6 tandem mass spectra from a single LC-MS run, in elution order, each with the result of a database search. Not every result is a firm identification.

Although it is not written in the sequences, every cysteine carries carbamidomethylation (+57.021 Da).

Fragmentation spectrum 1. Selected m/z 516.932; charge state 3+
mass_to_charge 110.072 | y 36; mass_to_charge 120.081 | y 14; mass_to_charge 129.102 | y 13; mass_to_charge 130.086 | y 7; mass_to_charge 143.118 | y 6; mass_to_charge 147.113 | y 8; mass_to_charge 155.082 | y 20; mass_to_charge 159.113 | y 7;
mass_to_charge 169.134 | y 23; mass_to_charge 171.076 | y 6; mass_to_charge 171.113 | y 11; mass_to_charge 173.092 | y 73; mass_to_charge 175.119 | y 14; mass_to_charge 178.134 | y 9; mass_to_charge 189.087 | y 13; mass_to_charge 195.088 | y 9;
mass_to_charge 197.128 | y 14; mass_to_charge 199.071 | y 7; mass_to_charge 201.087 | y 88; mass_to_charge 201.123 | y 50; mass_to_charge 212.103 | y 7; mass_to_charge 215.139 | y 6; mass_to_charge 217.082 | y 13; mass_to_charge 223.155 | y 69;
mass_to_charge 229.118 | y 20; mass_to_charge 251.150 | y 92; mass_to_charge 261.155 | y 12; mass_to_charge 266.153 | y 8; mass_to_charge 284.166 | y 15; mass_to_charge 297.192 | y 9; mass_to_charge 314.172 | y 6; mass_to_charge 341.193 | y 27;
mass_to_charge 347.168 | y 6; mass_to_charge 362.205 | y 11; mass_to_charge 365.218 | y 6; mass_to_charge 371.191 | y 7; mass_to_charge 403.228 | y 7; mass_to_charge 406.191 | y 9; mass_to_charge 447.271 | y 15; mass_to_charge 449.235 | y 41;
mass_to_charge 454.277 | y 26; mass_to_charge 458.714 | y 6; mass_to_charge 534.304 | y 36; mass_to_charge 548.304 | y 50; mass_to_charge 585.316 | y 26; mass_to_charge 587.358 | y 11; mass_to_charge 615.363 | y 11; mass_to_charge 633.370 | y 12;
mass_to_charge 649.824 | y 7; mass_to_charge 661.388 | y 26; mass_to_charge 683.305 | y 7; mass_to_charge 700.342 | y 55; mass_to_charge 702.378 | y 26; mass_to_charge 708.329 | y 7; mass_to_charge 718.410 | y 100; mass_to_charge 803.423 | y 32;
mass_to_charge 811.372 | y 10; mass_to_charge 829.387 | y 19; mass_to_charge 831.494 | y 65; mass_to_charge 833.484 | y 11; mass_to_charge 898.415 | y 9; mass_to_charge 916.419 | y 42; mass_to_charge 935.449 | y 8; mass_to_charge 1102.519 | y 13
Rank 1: not identified
Measured neutral mass: 1547.774 Da

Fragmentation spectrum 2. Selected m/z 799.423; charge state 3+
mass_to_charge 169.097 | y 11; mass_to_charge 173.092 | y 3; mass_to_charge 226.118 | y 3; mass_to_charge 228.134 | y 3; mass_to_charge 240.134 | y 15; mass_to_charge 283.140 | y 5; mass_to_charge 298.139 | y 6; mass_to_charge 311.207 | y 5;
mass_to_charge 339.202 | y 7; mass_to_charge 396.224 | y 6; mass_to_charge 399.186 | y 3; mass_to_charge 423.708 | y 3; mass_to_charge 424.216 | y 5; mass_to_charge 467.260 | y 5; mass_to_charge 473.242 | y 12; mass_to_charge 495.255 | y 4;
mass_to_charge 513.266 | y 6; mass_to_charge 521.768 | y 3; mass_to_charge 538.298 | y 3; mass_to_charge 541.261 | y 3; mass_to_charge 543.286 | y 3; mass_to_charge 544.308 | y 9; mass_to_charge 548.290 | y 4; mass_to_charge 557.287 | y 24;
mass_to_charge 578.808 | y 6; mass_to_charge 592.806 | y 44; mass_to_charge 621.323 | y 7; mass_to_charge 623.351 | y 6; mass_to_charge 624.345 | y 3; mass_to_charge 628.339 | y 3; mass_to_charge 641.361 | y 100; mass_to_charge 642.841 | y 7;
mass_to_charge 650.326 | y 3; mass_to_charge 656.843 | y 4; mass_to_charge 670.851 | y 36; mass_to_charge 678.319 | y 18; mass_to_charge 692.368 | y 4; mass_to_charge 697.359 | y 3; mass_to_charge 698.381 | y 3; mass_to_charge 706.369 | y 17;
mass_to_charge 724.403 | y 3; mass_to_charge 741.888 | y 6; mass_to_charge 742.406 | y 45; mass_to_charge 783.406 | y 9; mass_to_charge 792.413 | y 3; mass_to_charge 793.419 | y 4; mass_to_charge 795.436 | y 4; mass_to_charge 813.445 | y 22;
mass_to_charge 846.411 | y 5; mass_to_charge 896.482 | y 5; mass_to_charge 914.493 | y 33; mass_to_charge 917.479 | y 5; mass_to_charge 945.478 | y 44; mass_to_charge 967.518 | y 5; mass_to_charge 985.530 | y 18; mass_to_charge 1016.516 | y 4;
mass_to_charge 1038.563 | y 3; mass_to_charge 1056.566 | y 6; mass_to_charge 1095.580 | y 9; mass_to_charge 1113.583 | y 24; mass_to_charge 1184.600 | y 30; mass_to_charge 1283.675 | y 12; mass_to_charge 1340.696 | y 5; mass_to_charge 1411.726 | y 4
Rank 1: none found
Measured neutral mass: 2395.247 Da

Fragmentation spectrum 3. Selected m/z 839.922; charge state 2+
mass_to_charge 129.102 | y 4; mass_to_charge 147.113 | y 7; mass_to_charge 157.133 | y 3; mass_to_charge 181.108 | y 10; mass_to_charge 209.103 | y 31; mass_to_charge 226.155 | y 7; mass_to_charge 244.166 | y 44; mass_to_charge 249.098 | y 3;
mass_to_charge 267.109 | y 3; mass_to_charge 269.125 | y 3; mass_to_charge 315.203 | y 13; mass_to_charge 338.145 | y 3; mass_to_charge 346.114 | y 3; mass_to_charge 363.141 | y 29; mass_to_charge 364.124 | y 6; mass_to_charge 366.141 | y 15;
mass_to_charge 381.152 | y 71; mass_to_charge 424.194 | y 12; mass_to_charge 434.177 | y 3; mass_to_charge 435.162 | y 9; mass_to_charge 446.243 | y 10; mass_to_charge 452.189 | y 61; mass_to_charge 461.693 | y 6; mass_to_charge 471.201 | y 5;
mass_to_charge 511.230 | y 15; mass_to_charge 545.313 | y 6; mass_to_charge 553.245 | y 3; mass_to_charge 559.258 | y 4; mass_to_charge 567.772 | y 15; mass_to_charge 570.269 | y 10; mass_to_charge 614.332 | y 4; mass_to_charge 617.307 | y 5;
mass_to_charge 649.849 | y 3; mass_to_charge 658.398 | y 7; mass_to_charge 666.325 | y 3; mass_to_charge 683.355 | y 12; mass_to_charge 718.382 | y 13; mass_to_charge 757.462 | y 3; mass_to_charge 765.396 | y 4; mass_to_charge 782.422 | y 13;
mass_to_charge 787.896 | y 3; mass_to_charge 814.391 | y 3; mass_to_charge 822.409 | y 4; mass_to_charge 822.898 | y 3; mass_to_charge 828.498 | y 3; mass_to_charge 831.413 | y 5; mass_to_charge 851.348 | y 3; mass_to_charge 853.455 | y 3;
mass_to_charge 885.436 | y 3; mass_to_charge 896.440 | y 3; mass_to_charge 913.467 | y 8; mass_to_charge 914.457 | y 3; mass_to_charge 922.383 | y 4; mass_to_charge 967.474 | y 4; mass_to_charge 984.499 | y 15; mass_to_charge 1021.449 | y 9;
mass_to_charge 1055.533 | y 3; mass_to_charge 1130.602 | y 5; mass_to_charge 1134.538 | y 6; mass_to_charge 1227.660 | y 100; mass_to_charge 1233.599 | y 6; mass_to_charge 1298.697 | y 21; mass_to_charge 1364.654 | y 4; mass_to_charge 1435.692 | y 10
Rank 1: NEHAPGNMAVLVNALE [90%]
Modifications: none
Calculated monoisotopic mass: 1677.8145 Da
Explained intensity: 67%
Measured neutral mass: 1677.829 Da
Order not shown by the fragments: N1-E2, G6-M8, N13-E16
Marked peaks:
mass_to_charge 129.102 | y 4 | annotation ?; mass_to_charge 147.113 | y 7 | annotation ?; mass_to_charge 157.133 | y 3 | annotation ?; mass_to_charge 181.108 | y 10 | annotation internal-HA-CO; mass_to_charge 209.103 | y 31 | annotation internal-HA; mass_to_charge 226.155 | y 7 | annotation ?; mass_to_charge 244.166 | y 44 | annotation ?; mass_to_charge 249.098 | y 3 | annotation internal-EH-H2O;
mass_to_charge 267.109 | y 3 | annotation internal-EH; mass_to_charge 269.125 | y 3 | annotation internal-PGN; mass_to_charge 315.203 | y 13 | annotation ?; mass_to_charge 338.145 | y 3 | annotation internal-EHA; mass_to_charge 346.114 | y 3 | annotation ?; mass_to_charge 363.141 | y 29 | annotation b3-H2O; mass_to_charge 364.124 | y 6 | annotation b3-NH3; mass_to_charge 366.141 | y 15 | annotation ?;
mass_to_charge 381.152 | y 71 | annotation b3; mass_to_charge 424.194 | y 12 | annotation a4; mass_to_charge 434.177 | y 3 | annotation b4-H2O; mass_to_charge 435.162 | y 9 | annotation b4-NH3; mass_to_charge 446.243 | y 10 | annotation ?; mass_to_charge 452.189 | y 61 | annotation b4; mass_to_charge 461.693 | y 6 | annotation b9^2; mass_to_charge 471.201 | y 5 | annotation internal-PGNMA;
mass_to_charge 511.230 | y 15 | annotation b10^2; mass_to_charge 545.313 | y 6 | annotation ?; mass_to_charge 553.245 | y 3 | annotation ?; mass_to_charge 559.258 | y 4 | annotation b11-NH3^2; mass_to_charge 567.772 | y 15 | annotation b11^2; mass_to_charge 570.269 | y 10 | annotation internal-PGNMAV; mass_to_charge 614.332 | y 4 | annotation ?; mass_to_charge 617.307 | y 5 | annotation b12^2;
mass_to_charge 649.849 | y 3 | annotation ?; mass_to_charge 658.398 | y 7 | annotation ?; mass_to_charge 666.325 | y 3 | annotation ?; mass_to_charge 683.355 | y 12 | annotation ?; mass_to_charge 718.382 | y 13 | annotation y14^2; mass_to_charge 757.462 | y 3 | annotation ?; mass_to_charge 765.396 | y 4 | annotation ?; mass_to_charge 782.422 | y 13 | annotation ?;
mass_to_charge 787.896 | y 3 | annotation ?; mass_to_charge 814.391 | y 3 | annotation ?; mass_to_charge 822.409 | y 4 | annotation ?; mass_to_charge 822.898 | y 3 | annotation ?; mass_to_charge 828.498 | y 3 | annotation ?; mass_to_charge 831.413 | y 5 | annotation precursor-NH3^2; mass_to_charge 851.348 | y 3 | annotation b8; mass_to_charge 853.455 | y 3 | annotation ?;
mass_to_charge 885.436 | y 3 | annotation ?; mass_to_charge 896.440 | y 3 | annotation ?; mass_to_charge 913.467 | y 8 | annotation ?; mass_to_charge 914.457 | y 3 | annotation ?; mass_to_charge 922.383 | y 4 | annotation b9; mass_to_charge 967.474 | y 4 | annotation ?; mass_to_charge 984.499 | y 15 | annotation ?; mass_to_charge 1021.449 | y 9 | annotation b10;
mass_to_charge 1055.533 | y 3 | annotation ?; mass_to_charge 1130.602 | y 5 | annotation y11; mass_to_charge 1134.538 | y 6 | annotation b11; mass_to_charge 1227.660 | y 100 | annotation y12; mass_to_charge 1233.599 | y 6 | annotation b12; mass_to_charge 1298.697 | y 21 | annotation y13; mass_to_charge 1364.654 | y 4 | annotation ?; mass_to_charge 1435.692 | y 10 | annotation ?

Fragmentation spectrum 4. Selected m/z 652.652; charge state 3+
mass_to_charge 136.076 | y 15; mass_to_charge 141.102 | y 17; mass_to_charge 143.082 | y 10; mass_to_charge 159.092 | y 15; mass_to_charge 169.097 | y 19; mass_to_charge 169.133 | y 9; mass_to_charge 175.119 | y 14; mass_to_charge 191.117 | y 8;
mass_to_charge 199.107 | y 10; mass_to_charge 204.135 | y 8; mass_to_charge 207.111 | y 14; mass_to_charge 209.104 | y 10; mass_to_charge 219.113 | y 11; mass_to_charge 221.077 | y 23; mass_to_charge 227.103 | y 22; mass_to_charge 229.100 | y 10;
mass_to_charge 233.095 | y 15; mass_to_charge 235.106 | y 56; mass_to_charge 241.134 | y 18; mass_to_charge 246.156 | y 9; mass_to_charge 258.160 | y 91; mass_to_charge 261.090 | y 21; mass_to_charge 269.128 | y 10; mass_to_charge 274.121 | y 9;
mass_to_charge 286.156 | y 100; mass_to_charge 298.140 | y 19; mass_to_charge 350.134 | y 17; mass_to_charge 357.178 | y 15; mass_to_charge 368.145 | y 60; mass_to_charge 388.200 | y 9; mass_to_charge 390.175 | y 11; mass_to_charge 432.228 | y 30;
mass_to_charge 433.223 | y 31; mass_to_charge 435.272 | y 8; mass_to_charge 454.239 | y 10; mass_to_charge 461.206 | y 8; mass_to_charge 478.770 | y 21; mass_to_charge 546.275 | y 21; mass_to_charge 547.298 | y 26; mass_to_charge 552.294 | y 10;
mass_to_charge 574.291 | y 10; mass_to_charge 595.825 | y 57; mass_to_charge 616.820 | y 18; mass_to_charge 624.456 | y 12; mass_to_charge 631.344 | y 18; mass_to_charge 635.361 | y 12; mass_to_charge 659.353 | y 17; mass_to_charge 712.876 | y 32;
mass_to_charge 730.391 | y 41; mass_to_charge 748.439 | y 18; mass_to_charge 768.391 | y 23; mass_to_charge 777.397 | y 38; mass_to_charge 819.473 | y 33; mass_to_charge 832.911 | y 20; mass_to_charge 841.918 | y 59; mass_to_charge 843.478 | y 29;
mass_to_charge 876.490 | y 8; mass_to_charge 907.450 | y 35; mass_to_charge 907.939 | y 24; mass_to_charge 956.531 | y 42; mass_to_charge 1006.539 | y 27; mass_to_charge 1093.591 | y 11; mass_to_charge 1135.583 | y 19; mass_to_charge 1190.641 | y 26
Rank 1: no reliable match
Measured neutral mass: 1954.934 Da

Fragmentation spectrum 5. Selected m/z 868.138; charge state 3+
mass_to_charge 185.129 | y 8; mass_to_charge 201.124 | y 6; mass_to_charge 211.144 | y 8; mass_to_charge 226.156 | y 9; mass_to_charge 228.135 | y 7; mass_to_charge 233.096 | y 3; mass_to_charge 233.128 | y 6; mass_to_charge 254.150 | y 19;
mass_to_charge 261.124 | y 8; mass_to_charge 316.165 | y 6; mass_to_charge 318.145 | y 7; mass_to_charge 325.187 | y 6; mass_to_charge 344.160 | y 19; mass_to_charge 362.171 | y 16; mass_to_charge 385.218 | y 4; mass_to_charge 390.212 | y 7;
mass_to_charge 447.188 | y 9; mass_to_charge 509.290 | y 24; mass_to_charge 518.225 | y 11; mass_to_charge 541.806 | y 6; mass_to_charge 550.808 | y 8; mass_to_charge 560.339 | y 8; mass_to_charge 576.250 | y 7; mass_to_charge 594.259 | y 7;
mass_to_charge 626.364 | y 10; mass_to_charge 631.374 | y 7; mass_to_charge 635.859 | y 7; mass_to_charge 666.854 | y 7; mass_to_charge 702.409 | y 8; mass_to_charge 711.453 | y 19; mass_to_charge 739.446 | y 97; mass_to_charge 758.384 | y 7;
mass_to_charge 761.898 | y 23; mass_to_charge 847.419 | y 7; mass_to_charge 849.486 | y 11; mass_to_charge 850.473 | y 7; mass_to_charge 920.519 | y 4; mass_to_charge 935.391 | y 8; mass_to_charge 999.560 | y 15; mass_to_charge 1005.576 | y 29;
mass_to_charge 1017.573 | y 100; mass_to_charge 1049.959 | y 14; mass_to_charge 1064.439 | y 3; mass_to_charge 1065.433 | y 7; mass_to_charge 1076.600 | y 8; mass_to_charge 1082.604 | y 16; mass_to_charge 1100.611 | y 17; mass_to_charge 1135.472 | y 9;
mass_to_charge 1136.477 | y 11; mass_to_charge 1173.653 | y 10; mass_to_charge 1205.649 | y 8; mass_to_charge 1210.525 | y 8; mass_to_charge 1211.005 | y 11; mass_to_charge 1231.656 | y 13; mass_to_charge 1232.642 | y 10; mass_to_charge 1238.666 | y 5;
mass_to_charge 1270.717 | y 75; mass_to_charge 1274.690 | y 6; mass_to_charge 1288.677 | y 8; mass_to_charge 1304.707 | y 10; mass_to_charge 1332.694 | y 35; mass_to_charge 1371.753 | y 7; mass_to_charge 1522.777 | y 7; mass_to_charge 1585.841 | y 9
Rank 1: RLDALGIPCTMTPGVPAFAAASAALK as its M+3 isotope [90%]
Modifications: only the fixed ones
Calculated monoisotopic mass: 2598.3662 Da
Explained intensity: 52%
Measured neutral mass: 2601.392 Da (M+3 peak)
Order not shown by the fragments: R1-D3, A4-G6, P8-M11, G14-V15, A21-K26
Marked peaks:
mass_to_charge 185.129 | y 8 | annotation internal-AL; mass_to_charge 201.124 | y 6 | annotation ?; mass_to_charge 211.144 | y 8 | annotation internal-IP; mass_to_charge 226.156 | y 9 | annotation ?; mass_to_charge 228.135 | y 7 | annotation ?; mass_to_charge 233.096 | y 3 | annotation internal-TM; mass_to_charge 233.128 | y 6 | annotation ?; mass_to_charge 254.150 | y 19 | annotation internal-PGV;
mass_to_charge 261.124 | y 8 | annotation ?; mass_to_charge 316.165 | y 6 | annotation internal-PAF; mass_to_charge 318.145 | y 7 | annotation ?; mass_to_charge 325.187 | y 6 | annotation internal-GVPA; mass_to_charge 344.160 | y 19 | annotation ?; mass_to_charge 362.171 | y 16 | annotation ?; mass_to_charge 385.218 | y 4 | annotation b3; mass_to_charge 390.212 | y 7 | annotation ?;
mass_to_charge 447.188 | y 9 | annotation ?; mass_to_charge 509.290 | y 24 | annotation y11^2; mass_to_charge 518.225 | y 11 | annotation ?; mass_to_charge 541.806 | y 6 | annotation ?; mass_to_charge 550.808 | y 8 | annotation ?; mass_to_charge 560.339 | y 8 | annotation y6; mass_to_charge 576.250 | y 7 | annotation ?; mass_to_charge 594.259 | y 7 | annotation ?;
mass_to_charge 626.364 | y 10 | annotation b6; mass_to_charge 631.374 | y 7 | annotation y7; mass_to_charge 635.859 | y 7 | annotation y14^2; mass_to_charge 666.854 | y 7 | annotation ?; mass_to_charge 702.409 | y 8 | annotation y8; mass_to_charge 711.453 | y 19 | annotation a7; mass_to_charge 739.446 | y 97 | annotation b7; mass_to_charge 758.384 | y 7 | annotation ?;
mass_to_charge 761.898 | y 23 | annotation ?; mass_to_charge 847.419 | y 7 | annotation ?; mass_to_charge 849.486 | y 11 | annotation y9; mass_to_charge 850.473 | y 7 | annotation ?; mass_to_charge 920.519 | y 4 | annotation y10; mass_to_charge 935.391 | y 8 | annotation ?; mass_to_charge 999.560 | y 15 | annotation y11-H2O; mass_to_charge 1005.576 | y 29 | annotation ?;
mass_to_charge 1017.573 | y 100 | annotation y11; mass_to_charge 1049.959 | y 14 | annotation ?; mass_to_charge 1064.439 | y 3 | annotation ?; mass_to_charge 1065.433 | y 7 | annotation ?; mass_to_charge 1076.600 | y 8 | annotation ?; mass_to_charge 1082.604 | y 16 | annotation ?; mass_to_charge 1100.611 | y 17 | annotation ?; mass_to_charge 1135.472 | y 9 | annotation ?;
mass_to_charge 1136.477 | y 11 | annotation ?; mass_to_charge 1173.653 | y 10 | annotation y13; mass_to_charge 1205.649 | y 8 | annotation ?; mass_to_charge 1210.525 | y 8 | annotation ?; mass_to_charge 1211.005 | y 11 | annotation ?; mass_to_charge 1231.656 | y 13 | annotation ?; mass_to_charge 1232.642 | y 10 | annotation ?; mass_to_charge 1238.666 | y 5 | annotation ?;
mass_to_charge 1270.717 | y 75 | annotation y14; mass_to_charge 1274.690 | y 6 | annotation ?; mass_to_charge 1288.677 | y 8 | annotation ?; mass_to_charge 1304.707 | y 10 | annotation ?; mass_to_charge 1332.694 | y 35 | annotation ?; mass_to_charge 1371.753 | y 7 | annotation y15; mass_to_charge 1522.777 | y 7 | annotation ?; mass_to_charge 1585.841 | y 9 | annotation y17-H2O

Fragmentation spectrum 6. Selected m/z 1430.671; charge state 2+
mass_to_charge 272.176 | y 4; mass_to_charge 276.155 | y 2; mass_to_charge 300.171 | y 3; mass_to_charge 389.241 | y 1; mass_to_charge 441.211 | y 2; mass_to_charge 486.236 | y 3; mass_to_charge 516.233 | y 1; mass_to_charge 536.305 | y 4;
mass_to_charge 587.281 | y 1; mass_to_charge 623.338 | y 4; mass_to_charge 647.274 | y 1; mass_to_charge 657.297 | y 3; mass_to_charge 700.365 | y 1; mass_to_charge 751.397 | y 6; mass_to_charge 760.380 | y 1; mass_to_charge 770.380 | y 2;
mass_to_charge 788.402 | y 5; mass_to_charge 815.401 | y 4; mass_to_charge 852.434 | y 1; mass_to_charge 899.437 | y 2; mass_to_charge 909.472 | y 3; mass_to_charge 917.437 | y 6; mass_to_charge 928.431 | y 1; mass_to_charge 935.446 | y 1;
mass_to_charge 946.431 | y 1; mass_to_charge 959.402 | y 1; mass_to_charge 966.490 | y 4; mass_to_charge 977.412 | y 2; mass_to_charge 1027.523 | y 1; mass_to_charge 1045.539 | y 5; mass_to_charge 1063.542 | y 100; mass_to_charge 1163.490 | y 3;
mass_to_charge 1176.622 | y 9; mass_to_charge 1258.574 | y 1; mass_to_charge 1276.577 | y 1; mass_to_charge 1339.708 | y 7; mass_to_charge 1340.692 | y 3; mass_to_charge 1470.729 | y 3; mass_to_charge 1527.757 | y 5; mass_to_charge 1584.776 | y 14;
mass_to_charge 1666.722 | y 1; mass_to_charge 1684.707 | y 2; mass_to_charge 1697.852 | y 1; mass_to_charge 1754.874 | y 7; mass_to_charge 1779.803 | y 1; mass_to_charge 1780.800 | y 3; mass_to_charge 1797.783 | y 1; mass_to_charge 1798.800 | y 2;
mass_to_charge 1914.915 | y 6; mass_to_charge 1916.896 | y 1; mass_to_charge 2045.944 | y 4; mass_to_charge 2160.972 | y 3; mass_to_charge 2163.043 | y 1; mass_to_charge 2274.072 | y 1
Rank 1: WLADTLDMCGLGGMYIPGGTGASFIEK [99%]
Modifications: only the fixed ones
Calculated monoisotopic mass: 2859.3282 Da
Explained intensity: 86%
Measured neutral mass: 2859.327 Da
Order not shown by the fragments: W1-L2, A3-D4, G21-A22, E26-K27
Marked peaks:
mass_to_charge 272.176 | y 4 | annotation a2; mass_to_charge 276.155 | y 2 | annotation y2; mass_to_charge 300.171 | y 3 | annotation b2; mass_to_charge 389.241 | y 1 | annotation y3; mass_to_charge 441.211 | y 2 | annotation internal-PGGTGA; mass_to_charge 486.236 | y 3 | annotation b4; mass_to_charge 516.233 | y 1 | annotation ?; mass_to_charge 536.305 | y 4 | annotation y4;
mass_to_charge 587.281 | y 1 | annotation b5; mass_to_charge 623.338 | y 4 | annotation y5; mass_to_charge 647.274 | y 1 | annotation ?; mass_to_charge 657.297 | y 3 | annotation ?; mass_to_charge 700.365 | y 1 | annotation b6; mass_to_charge 751.397 | y 6 | annotation y7; mass_to_charge 760.380 | y 1 | annotation ?; mass_to_charge 770.380 | y 2 | annotation ?;
mass_to_charge 788.402 | y 5 | annotation ?; mass_to_charge 815.401 | y 4 | annotation b7; mass_to_charge 852.434 | y 1 | annotation y8; mass_to_charge 899.437 | y 2 | annotation ?; mass_to_charge 909.472 | y 3 | annotation y9; mass_to_charge 917.437 | y 6 | annotation ?; mass_to_charge 928.431 | y 1 | annotation b8-H2O; mass_to_charge 935.446 | y 1 | annotation ?;
mass_to_charge 946.431 | y 1 | annotation b8; mass_to_charge 959.402 | y 1 | annotation ?; mass_to_charge 966.490 | y 4 | annotation y10; mass_to_charge 977.412 | y 2 | annotation ?; mass_to_charge 1027.523 | y 1 | annotation ?; mass_to_charge 1045.539 | y 5 | annotation y11-H2O; mass_to_charge 1063.542 | y 100 | annotation y11; mass_to_charge 1163.490 | y 3 | annotation b10;
mass_to_charge 1176.622 | y 9 | annotation y12; mass_to_charge 1258.574 | y 1 | annotation b11-H2O; mass_to_charge 1276.577 | y 1 | annotation b11; mass_to_charge 1339.708 | y 7 | annotation y13; mass_to_charge 1340.692 | y 3 | annotation ?; mass_to_charge 1470.729 | y 3 | annotation y14; mass_to_charge 1527.757 | y 5 | annotation y15; mass_to_charge 1584.776 | y 14 | annotation y16;
mass_to_charge 1666.722 | y 1 | annotation b15-H2O; mass_to_charge 1684.707 | y 2 | annotation b15; mass_to_charge 1697.852 | y 1 | annotation y17; mass_to_charge 1754.874 | y 7 | annotation y18; mass_to_charge 1779.803 | y 1 | annotation b16-H2O; mass_to_charge 1780.800 | y 3 | annotation ?; mass_to_charge 1797.783 | y 1 | annotation b16; mass_to_charge 1798.800 | y 2 | annotation b16 M+1;
mass_to_charge 1914.915 | y 6 | annotation y19; mass_to_charge 1916.896 | y 1 | annotation ?; mass_to_charge 2045.944 | y 4 | annotation y20; mass_to_charge 2160.972 | y 3 | annotation y21; mass_to_charge 2163.043 | y 1 | annotation ?; mass_to_charge 2274.072 | y 1 | annotation y22

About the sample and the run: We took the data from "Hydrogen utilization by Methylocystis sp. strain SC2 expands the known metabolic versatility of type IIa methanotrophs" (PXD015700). The sample analysed here came from Methylocystis hydrogenophila. Sample details: strain: SC2; material: cells. Proteolytic enzyme: trypsin. MS/MS acquired on Q Exactive.